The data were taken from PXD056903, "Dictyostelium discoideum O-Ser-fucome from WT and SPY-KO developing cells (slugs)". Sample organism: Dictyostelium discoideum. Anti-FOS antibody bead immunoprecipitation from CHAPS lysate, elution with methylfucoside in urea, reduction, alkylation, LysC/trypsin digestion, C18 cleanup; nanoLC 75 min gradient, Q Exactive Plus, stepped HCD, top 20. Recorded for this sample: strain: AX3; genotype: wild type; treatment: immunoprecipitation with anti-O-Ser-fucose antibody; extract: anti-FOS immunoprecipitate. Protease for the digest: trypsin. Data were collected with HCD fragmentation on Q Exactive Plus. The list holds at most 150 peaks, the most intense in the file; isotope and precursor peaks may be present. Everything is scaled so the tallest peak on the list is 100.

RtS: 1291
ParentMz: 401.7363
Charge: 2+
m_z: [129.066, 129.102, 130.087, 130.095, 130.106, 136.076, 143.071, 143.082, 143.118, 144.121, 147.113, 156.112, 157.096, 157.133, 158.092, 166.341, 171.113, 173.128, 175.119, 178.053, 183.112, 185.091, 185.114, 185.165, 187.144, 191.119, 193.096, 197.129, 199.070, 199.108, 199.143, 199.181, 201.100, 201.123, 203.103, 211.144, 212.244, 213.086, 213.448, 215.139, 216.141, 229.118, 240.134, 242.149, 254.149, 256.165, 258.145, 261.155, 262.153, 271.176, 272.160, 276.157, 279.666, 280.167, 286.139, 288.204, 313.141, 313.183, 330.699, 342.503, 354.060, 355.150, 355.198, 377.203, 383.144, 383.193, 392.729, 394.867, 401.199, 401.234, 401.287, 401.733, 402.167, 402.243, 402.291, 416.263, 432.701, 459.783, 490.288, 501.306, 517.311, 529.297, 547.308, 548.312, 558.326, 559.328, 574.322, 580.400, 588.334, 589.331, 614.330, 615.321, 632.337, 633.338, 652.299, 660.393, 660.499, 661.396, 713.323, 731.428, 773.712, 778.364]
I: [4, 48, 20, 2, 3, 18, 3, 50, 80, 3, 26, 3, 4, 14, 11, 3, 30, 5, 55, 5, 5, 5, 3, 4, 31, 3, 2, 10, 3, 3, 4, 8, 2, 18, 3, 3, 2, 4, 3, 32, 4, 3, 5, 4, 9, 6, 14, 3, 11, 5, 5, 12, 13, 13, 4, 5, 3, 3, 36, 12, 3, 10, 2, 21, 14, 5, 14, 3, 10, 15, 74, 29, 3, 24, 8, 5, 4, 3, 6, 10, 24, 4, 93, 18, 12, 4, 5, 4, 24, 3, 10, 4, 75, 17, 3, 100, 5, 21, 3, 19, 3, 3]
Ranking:
1. AALGLTEK [confident]
Elemental formula: C35H63N9O12; Monoisotopic mass: 801.4596 Da; Share of listed intensity explained: 37%; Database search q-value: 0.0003; Residues the ladder does not order: none
Labelled peaks:
660.39: y6
547.31: y5
143.08: b2
129.10: y1-H2O
330.70: y6²⁺
147.11: y1
661.40: y6 M+1
377.20: y3
130.09: y1-NH3
731.43: y7
548.31: y5 M+1
392.73: precursor-H2O²⁺
258.15: y2-H2O
276.16: y2
254.15: int. GLT-H2O
256.17: b3
490.29: y4
272.16: int. GLT
529.30: y5-H2O
242.15: int. ALG
130.11: y1-H2O M+1